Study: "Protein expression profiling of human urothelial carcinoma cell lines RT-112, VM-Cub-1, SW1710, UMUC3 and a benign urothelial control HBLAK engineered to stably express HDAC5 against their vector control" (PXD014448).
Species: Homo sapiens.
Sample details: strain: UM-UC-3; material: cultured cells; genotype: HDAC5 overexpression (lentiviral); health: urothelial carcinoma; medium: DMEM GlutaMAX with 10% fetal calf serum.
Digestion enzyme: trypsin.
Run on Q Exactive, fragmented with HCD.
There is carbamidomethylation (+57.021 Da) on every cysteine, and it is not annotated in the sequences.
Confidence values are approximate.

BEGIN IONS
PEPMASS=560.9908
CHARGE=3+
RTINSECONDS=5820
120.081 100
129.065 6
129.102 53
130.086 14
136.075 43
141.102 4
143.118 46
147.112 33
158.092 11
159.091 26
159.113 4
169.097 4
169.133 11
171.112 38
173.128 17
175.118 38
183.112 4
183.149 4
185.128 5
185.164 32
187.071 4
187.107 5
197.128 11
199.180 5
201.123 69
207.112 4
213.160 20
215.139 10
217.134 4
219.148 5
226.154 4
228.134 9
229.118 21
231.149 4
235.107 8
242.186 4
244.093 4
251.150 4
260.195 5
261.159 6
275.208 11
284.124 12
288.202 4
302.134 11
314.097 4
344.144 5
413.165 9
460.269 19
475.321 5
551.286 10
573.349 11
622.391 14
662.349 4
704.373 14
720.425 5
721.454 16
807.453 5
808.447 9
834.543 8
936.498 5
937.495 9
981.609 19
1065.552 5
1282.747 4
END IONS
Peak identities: y1 +K (147.11), y2 +K (275.21), y4 +SL (475.32), y5 +F (622.39), y6 +V (721.45), y7 +L (834.54), y8 +F (981.61), y11 +DSV (1282.75), b2 +VA (171.11), y1-H2O (129.10), y1-NH3 (130.09), a2 (143.12), a3 (242.19), int(DSV-H2O) (284.12), int(DSV) (302.13), int(VED) (344.14), F immonium (120.08)
Candidates:
1. VAVEDSVFLVFSLKK [99%]
Elemental formula: C80H129N17O22
Monoisotopic mass: 1679.9498 Da
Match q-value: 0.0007
Protein's organism: Homo sapiens